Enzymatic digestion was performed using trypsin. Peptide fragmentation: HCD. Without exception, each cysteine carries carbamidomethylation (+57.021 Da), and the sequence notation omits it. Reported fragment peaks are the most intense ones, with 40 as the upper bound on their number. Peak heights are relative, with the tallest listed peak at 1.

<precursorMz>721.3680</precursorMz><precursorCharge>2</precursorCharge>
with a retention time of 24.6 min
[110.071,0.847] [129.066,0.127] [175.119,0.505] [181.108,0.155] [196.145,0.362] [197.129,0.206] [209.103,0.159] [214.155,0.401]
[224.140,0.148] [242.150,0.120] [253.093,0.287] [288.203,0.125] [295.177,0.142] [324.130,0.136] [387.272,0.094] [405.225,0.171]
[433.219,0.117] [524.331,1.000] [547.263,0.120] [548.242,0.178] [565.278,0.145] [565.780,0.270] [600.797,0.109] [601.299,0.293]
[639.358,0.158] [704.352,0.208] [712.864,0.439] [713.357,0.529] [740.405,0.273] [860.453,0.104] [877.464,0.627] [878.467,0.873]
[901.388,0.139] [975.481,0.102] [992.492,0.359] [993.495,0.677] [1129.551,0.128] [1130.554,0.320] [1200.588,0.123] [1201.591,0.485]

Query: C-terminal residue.
Arginine (R).

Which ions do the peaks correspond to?
175.119 is y1 +R, 288.203 is y2 +I, 387.272 is y3 +V, 524.331 is y4 +H, 639.358 is y5 +D, 740.405 is y6 +T, 877.464 is y7 +H, 992.492 is y8 +D, 1129.551 is y9 +H, 1200.588 is y10 +A, 600.797 is y10²⁺, 242.150 is b2 +QI, 565.278 is b5 +AHD, 224.140 is b2-H2O, 295.177 is b3-H2O, 433.219 is b4-NH3, 547.263 is b5-H2O, 548.242 is b5-NH3, 901.388 is b8-NH3, 214.155 is a2, 181.108 is internal AH-CO, 209.103 is internal AH, 253.093 is internal HD, 324.130 is internal AHD, 110.071 is immonium H

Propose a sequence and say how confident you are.
QIAHDHTDHVIR (99%)

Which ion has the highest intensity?
The ion y4 gives the peak at m/z 524.331; it corresponds to the last 4 residues (HVIR), charge 1+.